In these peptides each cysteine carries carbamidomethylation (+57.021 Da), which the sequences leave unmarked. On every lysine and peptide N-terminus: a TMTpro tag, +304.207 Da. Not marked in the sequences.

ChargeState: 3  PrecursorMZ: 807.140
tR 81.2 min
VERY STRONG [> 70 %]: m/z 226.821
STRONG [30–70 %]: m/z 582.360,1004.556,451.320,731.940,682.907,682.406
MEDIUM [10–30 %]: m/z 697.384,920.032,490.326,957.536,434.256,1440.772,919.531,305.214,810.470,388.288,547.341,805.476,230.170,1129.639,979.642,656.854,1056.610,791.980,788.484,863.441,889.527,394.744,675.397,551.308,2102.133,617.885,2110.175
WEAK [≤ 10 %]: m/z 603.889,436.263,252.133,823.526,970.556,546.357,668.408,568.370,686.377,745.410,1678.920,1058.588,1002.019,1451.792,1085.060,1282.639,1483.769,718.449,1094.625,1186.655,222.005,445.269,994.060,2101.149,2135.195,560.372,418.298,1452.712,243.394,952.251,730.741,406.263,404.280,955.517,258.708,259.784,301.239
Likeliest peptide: EIKPSAEVFLDMK - firm, 99%
Modifications: only the fixed ones | Matched intensity: 49% | Backbone bonds with an ion: 10 of 12 | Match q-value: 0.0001 | Precursor neutral mass: 2418.398 Da
Peaks accounted for:
m/z 305.214: cleaved tag
m/z 406.263: a1+
m/z 434.256: b1+
m/z 451.320: y1+
m/z 490.326: b3++
m/z 547.341: b2+
m/z 582.360: y2+
m/z 617.885: b6++
m/z 682.406: b7++
m/z 682.907: b7++ 13C
m/z 697.384: y3+
m/z 731.940: b8++
m/z 805.476: b9++
m/z 810.470: y4+
m/z 919.531: b11++
m/z 920.032: b11++ 13C
m/z 957.536: y5+
m/z 979.642: b3+
m/z 1056.610: y6+
m/z 1440.772: y10+

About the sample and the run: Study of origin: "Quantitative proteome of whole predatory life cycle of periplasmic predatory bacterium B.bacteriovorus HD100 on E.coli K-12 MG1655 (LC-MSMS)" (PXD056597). Material from Bdellovibrio bacteriovorus HD100 was analysed. Experimental condition: strain: HD100 and K-12 MG1655; material: cell pellet; genotype: wild type; medium: Ca/HEPES buffer. The digest was prepared with trypsin. Analysis was carried out on Orbitrap Fusion Lumos.